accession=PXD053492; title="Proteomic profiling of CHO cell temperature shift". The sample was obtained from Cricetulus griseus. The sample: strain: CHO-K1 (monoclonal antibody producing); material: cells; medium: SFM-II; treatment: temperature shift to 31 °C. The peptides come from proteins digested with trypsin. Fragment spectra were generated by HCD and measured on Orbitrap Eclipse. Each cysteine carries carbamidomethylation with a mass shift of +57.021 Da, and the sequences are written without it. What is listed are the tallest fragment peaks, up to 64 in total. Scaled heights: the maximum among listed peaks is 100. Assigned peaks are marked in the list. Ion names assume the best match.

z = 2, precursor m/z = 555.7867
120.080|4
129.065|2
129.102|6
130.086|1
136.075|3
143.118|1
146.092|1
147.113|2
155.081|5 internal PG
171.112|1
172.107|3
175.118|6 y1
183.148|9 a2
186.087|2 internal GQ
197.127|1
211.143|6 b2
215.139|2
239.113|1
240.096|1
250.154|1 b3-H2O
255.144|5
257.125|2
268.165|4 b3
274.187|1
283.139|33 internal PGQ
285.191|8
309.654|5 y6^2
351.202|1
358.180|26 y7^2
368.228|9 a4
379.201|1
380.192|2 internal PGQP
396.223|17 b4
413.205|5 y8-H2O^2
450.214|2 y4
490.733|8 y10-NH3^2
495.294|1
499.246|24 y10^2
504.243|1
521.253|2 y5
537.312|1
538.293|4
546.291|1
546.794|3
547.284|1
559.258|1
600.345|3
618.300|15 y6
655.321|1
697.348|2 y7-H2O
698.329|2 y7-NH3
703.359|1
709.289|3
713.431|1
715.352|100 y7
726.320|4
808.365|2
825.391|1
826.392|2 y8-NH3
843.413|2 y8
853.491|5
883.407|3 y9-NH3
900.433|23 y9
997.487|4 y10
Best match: LPGQPPASMGR
Conf.: 99%
Modifications: none
Error: -5.7 ppm
Intensity explained: 79%
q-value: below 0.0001